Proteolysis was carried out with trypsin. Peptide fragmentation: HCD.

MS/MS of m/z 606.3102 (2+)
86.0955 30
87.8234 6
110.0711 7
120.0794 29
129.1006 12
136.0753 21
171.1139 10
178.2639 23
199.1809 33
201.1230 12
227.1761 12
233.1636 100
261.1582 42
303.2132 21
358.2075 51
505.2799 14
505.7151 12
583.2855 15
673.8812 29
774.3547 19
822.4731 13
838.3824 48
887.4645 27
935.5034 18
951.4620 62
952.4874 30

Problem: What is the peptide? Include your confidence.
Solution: FILGM(+15.99)EFPNK
Certainty: 99%
Runners-up: none in contention

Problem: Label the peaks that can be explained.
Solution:
L/I immonium 86.10
F immonium 120.08
y1-H2O 129.10
int LG 171.11
int IL-CO 199.18
int IL 227.18
a2 233.16
b2 261.16
y3 358.21
y4 505.28
y7 838.38
y8-CH4SO 887.46
b8 951.46

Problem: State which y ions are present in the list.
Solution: y3, y4 and y7.